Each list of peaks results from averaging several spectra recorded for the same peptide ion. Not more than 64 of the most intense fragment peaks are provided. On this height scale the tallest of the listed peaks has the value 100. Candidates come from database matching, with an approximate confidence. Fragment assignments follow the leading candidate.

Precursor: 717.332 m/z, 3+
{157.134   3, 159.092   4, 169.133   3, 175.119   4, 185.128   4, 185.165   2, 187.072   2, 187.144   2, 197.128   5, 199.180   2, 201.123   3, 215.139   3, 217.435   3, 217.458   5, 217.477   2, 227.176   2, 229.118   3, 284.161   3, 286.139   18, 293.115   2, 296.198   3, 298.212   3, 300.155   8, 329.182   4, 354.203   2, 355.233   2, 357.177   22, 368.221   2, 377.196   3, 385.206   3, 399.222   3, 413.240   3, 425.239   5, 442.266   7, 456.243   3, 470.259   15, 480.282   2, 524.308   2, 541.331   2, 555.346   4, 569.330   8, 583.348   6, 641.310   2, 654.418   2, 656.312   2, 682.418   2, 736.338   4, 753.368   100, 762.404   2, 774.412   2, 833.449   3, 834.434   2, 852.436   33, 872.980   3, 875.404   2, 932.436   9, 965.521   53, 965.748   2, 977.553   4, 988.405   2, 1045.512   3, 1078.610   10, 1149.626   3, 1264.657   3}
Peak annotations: 377.20 [y3+]; 641.31 [y5+]; 875.40 [y7+]; 932.44 [y8+]; 1045.51 [y9+]; 293.12 [b2+]; 988.41 [b9-H2O+]
Rank 1: YEEDN[Deamidated]SPLGVIGSFTYTEK - 0.90
Elemental formula: C96H140N20O36
Calculated mass: 2148.9739 Da
Share of listed intensity explained: 5%
Protein match: Outer membrane protein X (ompX, P0A917)
Location: 53-71
Organism: Escherichia coli
Order not fixed by the main ion series: Y1-E2, E3-V10, S13-F14, T15-Y16, T17-K19

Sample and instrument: The sample was taken from Escherichia coli. Ions fragmented via HCD.